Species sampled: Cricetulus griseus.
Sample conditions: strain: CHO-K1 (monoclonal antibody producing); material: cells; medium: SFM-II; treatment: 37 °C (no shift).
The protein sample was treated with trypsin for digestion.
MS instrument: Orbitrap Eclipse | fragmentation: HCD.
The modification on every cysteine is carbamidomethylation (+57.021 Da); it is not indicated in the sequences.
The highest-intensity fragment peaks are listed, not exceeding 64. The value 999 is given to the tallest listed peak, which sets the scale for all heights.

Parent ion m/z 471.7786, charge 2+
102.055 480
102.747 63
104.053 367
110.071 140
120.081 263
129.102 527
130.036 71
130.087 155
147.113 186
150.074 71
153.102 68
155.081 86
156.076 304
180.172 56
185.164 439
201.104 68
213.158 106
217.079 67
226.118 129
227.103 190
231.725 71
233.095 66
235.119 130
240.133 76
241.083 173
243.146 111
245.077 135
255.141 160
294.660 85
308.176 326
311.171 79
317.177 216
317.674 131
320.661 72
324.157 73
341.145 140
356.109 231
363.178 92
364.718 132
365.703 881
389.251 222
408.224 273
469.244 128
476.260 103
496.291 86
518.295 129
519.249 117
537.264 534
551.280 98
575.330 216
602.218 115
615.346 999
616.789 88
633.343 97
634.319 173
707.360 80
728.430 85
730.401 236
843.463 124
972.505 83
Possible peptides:
* LVPHQLVH (0.99)
Monoisotopic mass: 941.5447 Da
Error: -2.2 ppm
Share of listed intensity explained: 28%
Bond coverage: 6 of 7
Protein's organism: Cricetulus griseus
Observed mass: 941.543 Da
Residues the ladder does not order: L1-V2
Peak annotations: 110.071 is H immonium | 156.076 is y1 | 185.164 is a2 | 213.158 is b2 | 240.133 is y4-NH3^2+ | 255.141 is y2 | 317.177 is y5^2+ | 363.178 is internal PHQ | 365.703 is y6^2+ | 476.260 is internal PHQL | 496.291 is y4 | 575.330 is b5 | 633.343 is y5 | 730.401 is y6